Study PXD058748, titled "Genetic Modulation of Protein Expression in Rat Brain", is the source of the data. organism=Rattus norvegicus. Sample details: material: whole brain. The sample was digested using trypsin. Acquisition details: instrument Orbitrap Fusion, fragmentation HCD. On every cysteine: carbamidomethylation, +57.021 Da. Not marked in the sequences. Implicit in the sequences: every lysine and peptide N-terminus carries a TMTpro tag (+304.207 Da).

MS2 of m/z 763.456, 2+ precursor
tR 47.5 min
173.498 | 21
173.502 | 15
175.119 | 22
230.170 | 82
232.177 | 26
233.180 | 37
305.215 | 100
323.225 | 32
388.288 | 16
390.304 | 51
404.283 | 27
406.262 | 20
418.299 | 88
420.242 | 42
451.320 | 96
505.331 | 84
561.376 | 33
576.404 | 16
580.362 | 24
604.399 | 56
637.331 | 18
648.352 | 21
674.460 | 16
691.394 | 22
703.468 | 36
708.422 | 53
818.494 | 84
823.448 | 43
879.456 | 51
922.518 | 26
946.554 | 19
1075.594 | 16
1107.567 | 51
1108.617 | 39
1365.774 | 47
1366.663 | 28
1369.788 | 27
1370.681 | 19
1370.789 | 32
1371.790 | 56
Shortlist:
1. LSVVDQEK (confidence 99%)
Mods: only the fixed ones
Chemical formula: C55[13C]14H118N12[15N]4O21
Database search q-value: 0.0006
Taxon: Rattus norvegicus
Order not fixed by the main ion series: none
Marked peaks:
* 305.215 = cleaved tag
* 451.320 = y1
* 418.299 = b1
* 505.331 = b2
* 818.494 = b5
* 604.399 = b3
* 708.422 = y3
* 390.304 = a1
* 823.448 = y4
* 1108.617 = y7
* 703.468 = b4
* 922.518 = y5
* 580.362 = y2
* 691.394 = y3-NH3
* 946.554 = b6
* 1075.594 = b7
* 576.404 = a3